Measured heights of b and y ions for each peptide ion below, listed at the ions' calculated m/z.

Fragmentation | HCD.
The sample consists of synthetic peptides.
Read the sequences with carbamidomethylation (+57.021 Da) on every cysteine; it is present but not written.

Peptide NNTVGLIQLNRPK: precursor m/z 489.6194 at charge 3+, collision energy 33
<pre>
147.113 [3] <y1>
229.093 [25] <b2>
244.166 [13] <y2>
257.658 [1] <y4++>
314.200 [4] <y5++>
330.141 [7] <b3>
378.230 [12] <y6++>
400.267 [9] <y3>
434.772 [26] <y7++>
486.231 [1] <b5>
491.314 [9] <y8++>
514.310 [48] <y4>
519.825 [100] <y9++>
569.359 [43] <y10++>
599.315 [2] <b6>
619.883 [21] <y11++>
627.394 [75] <y5>
676.904 [7] <y12++>
755.452 [76] <y6>
868.536 [32] <y7>
981.620 [3] <y8>
1038.642 [25] <y9>
1137.710 [2] <y10>
</pre>

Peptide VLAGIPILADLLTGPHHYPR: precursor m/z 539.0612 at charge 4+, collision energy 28
<pre>
213.160 [13] <b2>
341.218 [8] <b4>
432.217 [15] <y7++>
454.302 [20] <b5>
482.741 [19] <y8++>
539.283 [100] <y9++>
551.355 [9] <b6>
567.314 [43] <y15+++>
595.825 [15] <y10++>
653.339 [29] <y11++>
664.439 [17] <b7>
688.857 [57] <y12++>
745.399 [49] <y13++>
777.523 [5] <b8>
801.941 [7] <y14++>
850.468 [21] <y15++>
</pre>

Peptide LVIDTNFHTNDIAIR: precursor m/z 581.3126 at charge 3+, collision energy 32
<pre>
175.119 [14] <y1>
213.160 [49] <b2>
288.203 [3] <y2>
326.244 [1] <b3>
359.240 [9] <y3>
470.254 [19] <y8++>
470.748 [8] <b8++>
472.324 [24] <y4>
543.788 [9] <y9++>
587.351 [5] <y5>
600.810 [9] <y10++>
651.333 [43] <y11++>
701.394 [15] <y6>
708.847 [56] <y12++>
765.389 [100] <y13++>
784.409 [2] <b14++>
802.442 [44] <y7>
803.430 [14] <b7>
814.923 [12] <y14++>
939.501 [44] <y8>
940.489 [19] <b8>
1086.569 [13] <y9>
1200.612 [4] <y10>
1301.660 [2] <y11>
1416.687 [1] <y12>
</pre>

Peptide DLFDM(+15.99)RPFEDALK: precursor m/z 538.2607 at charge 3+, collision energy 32
<pre>
147.113 [39] <y1>
229.118 [32] <b2>
260.197 [13] <y2>
331.234 [21] <y3>
446.261 [7] <y4>
488.267 [4] <y8++>
561.784 [60] <y9++>
575.304 [2] <y5>
619.298 [44] <y10++>
692.832 [100] <y11++>
722.372 [3] <y6>
819.425 [7] <y7>
</pre>

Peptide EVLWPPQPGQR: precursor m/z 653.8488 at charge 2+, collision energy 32
<pre>
175.119 [2] <y1>
229.118 [28] <b2>
341.685 [4] <y6++>
342.202 [15] <b3>
390.212 [35] <y7++>
457.252 [8] <y4>
483.251 [2] <y8++>
528.282 [4] <b4>
585.310 [2] <y5>
589.327 [1] <y10++>
625.334 [1] <b5>
682.363 [13] <y6>
779.416 [100] <y7>
947.499 [1] <b8>
965.495 [9] <y8>
1078.579 [3] <y9>
1132.579 [1] <b10>
</pre>

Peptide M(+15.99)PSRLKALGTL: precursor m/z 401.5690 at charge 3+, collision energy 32
<pre>
132.102 [100] <y1>
233.150 [22] <y2>
245.095 [5] <b2>
290.171 [1] <y3>
365.207 [3] <b6++>
400.726 [6] <b7++>
457.268 [3] <b8++>
479.806 [3] <y9++>
485.779 [6] <b9++>
488.229 [6] <b4>
528.332 [28] <y10++>
536.303 [4] <b10++>
601.313 [7] <b5>
729.408 [5] <b6>
800.445 [4] <b7>
913.529 [2] <b8>
</pre>

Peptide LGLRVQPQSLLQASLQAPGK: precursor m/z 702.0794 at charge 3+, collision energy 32
<pre>
147.113 [9] <y1>
171.113 [2] <b2>
204.134 [11] <y2>
270.187 [1] <b5++>
284.197 [1] <b3>
301.187 [100] <y3>
334.216 [6] <b6++>
372.224 [41] <y4>
382.742 [5] <b7++>
440.298 [3] <b4>
446.772 [19] <b8++>
490.288 [56] <b9++>
500.283 [15] <y5>
506.793 [3] <y10++>
539.366 [3] <b5>
546.830 [19] <b10++>
603.372 [12] <b11++>
613.367 [12] <y6>
667.425 [77] <b6>
700.399 [39] <y7>
702.920 [17] <b13++>
719.407 [4] <y14++>
746.436 [3] <b14++>
771.436 [52] <y8>
892.536 [12] <b8>
899.495 [41] <y9>
902.526 [4] <b17++>
979.563 [20] <b19++>
979.568 [20] <b9>
1012.579 [20] <y10>
1092.652 [28] <b10>
1125.663 [3] <y11>
1205.736 [15] <b11>
1212.695 [6] <y12>
1333.795 [2] <b12>
</pre>

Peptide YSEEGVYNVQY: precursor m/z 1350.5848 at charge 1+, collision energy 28
<pre>
182.081 [2] <y1>
251.103 [4] <b2>
310.140 [37] <y2>
380.145 [10] <b3>
409.208 [12] <y3>
509.188 [17] <b4>
523.251 [8] <y4>
566.209 [15] <b5>
665.278 [65] <b6>
686.314 [25] <y5>
828.341 [31] <b7>
842.404 [6] <y7>
942.384 [43] <b8>
1041.452 [100] <b9>
1169.511 [16] <b10>
</pre>

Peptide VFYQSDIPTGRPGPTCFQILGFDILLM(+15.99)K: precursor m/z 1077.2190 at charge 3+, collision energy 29
<pre>
147.113 [5] <y1>
247.144 [88] <b2>
294.148 [36] <y2>
407.232 [36] <y3>
410.207 [26] <b3>
520.316 [23] <y4>
538.266 [21] <b4>
625.298 [11] <b5>
633.400 [18] <y5>
740.325 [34] <b6>
748.427 [9] <y6>
807.425 [5] <y13++>
853.409 [22] <b7>
895.496 [7] <y7>
950.462 [3] <b8>
952.517 [37] <y8>
962.457 [3] <b17++>
983.512 [10] <y17++>
1026.486 [3] <b18++>
1065.601 [24] <y9>
1090.074 [4] <y19++>
1178.685 [9] <y10>
1189.124 [100] <y21++>
1245.666 [12] <y22++>
1264.632 [16] <b11>
1303.179 [7] <y23++>
1306.744 [5] <y11>
1346.695 [16] <y24++>
1410.725 [5] <y25++>
1412.212 [5] <b25++>
</pre>

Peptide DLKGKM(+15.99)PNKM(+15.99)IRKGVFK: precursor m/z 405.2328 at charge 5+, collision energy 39
<pre>
147.113 [100] <y1>
229.118 [6] <b2>
294.181 [44] <y2>
414.235 [10] <b4>
424.279 [10] <y7++>
445.264 [13] <y11+++>
450.271 [9] <y4>
497.797 [6] <y8++>
542.330 [8] <b5>
561.844 [11] <y9++>
578.366 [14] <y5>
618.866 [8] <y10++>
667.392 [8] <y11++>
847.551 [8] <y7>
</pre>

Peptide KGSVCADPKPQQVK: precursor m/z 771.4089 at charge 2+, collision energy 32
<pre>
246.181 [4] <y2>
372.224 [9] <b4>
374.240 [4] <y3>
585.800 [4] <y10++>
599.351 [45] <y5>
603.292 [10] <b6>
648.822 [7] <b12++>
678.851 [4] <y12++>
698.356 [15] <b13++>
707.361 [12] <y13++>
718.319 [100] <b7>
824.499 [88] <y7>
939.526 [7] <y8>
943.467 [16] <b9>
1010.563 [5] <y9>
1168.578 [8] <b11>
1170.594 [10] <y10>
</pre>

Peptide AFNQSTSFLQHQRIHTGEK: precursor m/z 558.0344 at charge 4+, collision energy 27
<pre>
147.113 [10] <y1>
219.113 [38] <b2>
333.156 [8] <b3>
434.225 [5] <y4>
461.214 [6] <b4>
484.767 [4] <y8++>
498.604 [5] <y12+++>
527.615 [18] <y13+++>
553.297 [24] <y9++>
561.297 [25] <y14+++>
571.283 [6] <y5>
590.308 [64] <y15+++>
617.326 [21] <y10++>
632.987 [18] <b16+++>
632.994 [18] <y16+++>
671.008 [71] <y17+++>
673.868 [23] <y11++>
720.031 [5] <y18+++>
747.402 [22] <y12++>
790.918 [40] <y13++>
841.442 [39] <y14++>
884.958 [100] <y15++>
1953.968 [3] <b17>
</pre>